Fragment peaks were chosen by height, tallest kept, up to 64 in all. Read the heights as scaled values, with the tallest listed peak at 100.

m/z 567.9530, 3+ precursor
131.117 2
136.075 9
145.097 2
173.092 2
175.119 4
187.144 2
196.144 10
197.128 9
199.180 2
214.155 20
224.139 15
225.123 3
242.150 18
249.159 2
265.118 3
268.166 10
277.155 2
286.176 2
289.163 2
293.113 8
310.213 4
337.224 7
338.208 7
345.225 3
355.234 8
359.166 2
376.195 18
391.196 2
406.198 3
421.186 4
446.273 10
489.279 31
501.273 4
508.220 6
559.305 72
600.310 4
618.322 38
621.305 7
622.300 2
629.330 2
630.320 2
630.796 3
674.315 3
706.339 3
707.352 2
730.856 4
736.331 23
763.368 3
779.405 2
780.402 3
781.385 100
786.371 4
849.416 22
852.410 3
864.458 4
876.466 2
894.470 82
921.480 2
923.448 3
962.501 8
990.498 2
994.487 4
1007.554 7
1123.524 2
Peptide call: LQISHEAAAC[Cysteinyl]ITGLR
Confidence: 0.90
Monoisotopic mass: 1700.8338 Da
Bond coverage: 11 of 14
Organism: Homo sapiens
Observed mass: 1700.837 Da
Residues whose order the peaks leave open: L1-Q2, C10-I11, G13-L14
Peak labels:
y1 175.119
y3 345.225
y4 446.273
y6(2+) 391.196
y7 852.410
y8 923.448
y9 994.487
y10 1123.524
y11(2+) 630.796
y12(2+) 674.315
y13(2+) 730.856
b2 242.150
b3 355.234
b7 779.405
b9 921.480
y6-H2O 763.368
y14-NH3(2+) 786.371
b2-H2O 224.139
b2-NH3 225.123
b3-H2O 337.224
b3-NH3 338.208
a2 214.155

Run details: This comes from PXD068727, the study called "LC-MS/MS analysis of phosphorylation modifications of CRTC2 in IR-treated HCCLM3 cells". The material is from Homo sapiens. The proteins were cleaved with trypsin. The instrument was Orbitrap Eclipse, and the fragmentation method was HCD.